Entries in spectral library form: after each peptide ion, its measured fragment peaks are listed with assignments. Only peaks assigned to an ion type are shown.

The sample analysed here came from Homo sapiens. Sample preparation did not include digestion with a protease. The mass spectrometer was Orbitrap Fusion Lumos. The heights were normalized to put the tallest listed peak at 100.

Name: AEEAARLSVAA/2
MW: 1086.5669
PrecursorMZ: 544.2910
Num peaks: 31
102.055 5 imm(E)
161.093 24 y(2)
171.113 2 VA internal
173.093 26 a(2)
187.108 2 SV internal
201.088 37 b(2)
240.135 1 SVA-H2O internal
258.145 1 SVA internal
259.093 2 EE internal
260.161 3 y(3)
312.120 1 b(3)-H2O
330.130 7 b(3)
598.368 3 y(6)-H2O
616.379 6 y(6)
628.306 6 b(6)
669.406 6 y(7)-H2O
687.417 20 y(7)
741.391 8 b(7)
758.454 38 y(8)
800.428 2 a(8)
810.413 33 b(8)-H2O
828.423 55 b(8)
869.486 7 y(9)-H2O
887.497 89 y(9)
899.497 36 a(9)
909.482 16 b(9)-H2O
927.492 100 b(9)
970.534 2 a(10)
980.517 3 b(10)-H2O
998.529 17 b(10)
1016.536 3 y(10)
Posterior probability: 0.99

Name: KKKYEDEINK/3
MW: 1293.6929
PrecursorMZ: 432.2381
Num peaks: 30
101.108 2 a(1)
102.055 3 imm(E)
129.103 84 b(2)++
130.086 10 y(1)-NH3
136.076 9 imm(Y)
147.113 16 y(1)
244.130 8 y(2)-NH3
257.198 6 b(2)
261.156 12 y(2)
330.690 3 b(5)-NH3++
374.241 9 y(3)
388.204 6 b(6)-NH3++
396.717 6 b(6)++
452.726 6 b(7)-NH3++
485.274 4 y(4)-H2O
574.804 4 b(9)++
575.298 10 y(9)-NH3++
618.311 13 y(5)
660.372 3 b(5)-NH3
747.357 3 y(6)
792.427 3 b(6)
903.459 3 b(7)-H2O
904.444 12 b(7)-NH3
910.420 18 y(7)
921.471 29 b(7)
1017.538 14 b(8)-NH3
1034.555 12 b(8)
1038.511 16 y(8)
1166.609 60 y(9)
1294.704 100 precursor
Posterior probability: 0.99

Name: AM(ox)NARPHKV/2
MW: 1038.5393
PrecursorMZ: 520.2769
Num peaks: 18
219.081 2 b(2)
246.182 6 y(2)
480.295 3 y(4)
496.265 2 b(5)-CH4SO
560.263 4 b(5)
636.397 2 y(5)
707.435 2 y(6)
730.378 7 b(7)-CH4SO
766.381 3 a(7)
794.376 13 b(7)
804.451 1 y(7)-NH3
821.478 15 y(7)
858.473 20 b(8)-CH4SO
904.515 3 y(8)-CH4SO
905.446 1 b(8)-NH3
922.472 30 b(8)
968.513 4 y(8)
1039.550 100 precursor
Posterior probability: 0.99